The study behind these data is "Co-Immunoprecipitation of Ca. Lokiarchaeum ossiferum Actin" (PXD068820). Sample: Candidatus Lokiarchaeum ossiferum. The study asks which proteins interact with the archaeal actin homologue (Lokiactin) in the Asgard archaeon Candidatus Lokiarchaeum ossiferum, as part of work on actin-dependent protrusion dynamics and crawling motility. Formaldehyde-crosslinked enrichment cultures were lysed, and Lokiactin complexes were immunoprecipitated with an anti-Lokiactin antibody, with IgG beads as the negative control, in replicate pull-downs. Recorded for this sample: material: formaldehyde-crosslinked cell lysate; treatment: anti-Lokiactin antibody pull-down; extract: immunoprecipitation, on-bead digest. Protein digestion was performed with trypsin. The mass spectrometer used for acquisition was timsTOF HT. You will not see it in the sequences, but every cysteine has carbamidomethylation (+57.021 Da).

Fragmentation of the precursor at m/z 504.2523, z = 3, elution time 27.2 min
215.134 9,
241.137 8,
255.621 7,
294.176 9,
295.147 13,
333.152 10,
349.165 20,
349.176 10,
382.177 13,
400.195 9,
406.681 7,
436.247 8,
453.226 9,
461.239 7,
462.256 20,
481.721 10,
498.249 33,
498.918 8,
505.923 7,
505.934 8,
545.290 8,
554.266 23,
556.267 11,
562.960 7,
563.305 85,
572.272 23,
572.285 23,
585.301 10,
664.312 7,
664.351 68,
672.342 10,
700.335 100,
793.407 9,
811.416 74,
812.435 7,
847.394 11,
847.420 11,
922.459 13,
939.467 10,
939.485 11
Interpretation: ERNATQFTTLSDK - confident, 99%
Calculated monoisotopic mass: 1509.7423 Da
Error: -4.8 ppm
Protein match: Transcription regulator TrmB N-terminal domain-containing protein (NEF87_000448, A0ABY6HLH3)
Position in protein: 685-697
Taxon: Candidatus Lokiarchaeum
Assigned peaks: 349.18 = y3, 382.18 = b3-H2O, 400.20 = b3, 453.23 = b4-H2O, 461.24 = y8-H2O++, 462.26 = y4, 498.25 = prec-H2O+++, 545.29 = y5-H2O, 554.27 = b5-H2O, 563.31 = y5, 572.29 = b5, 664.35 = y6, 672.34 = a6, 700.34 = b6, 793.41 = y7-H2O, 811.42 = y7, 847.39 = b7, 922.46 = y8-NH3, 939.49 = y8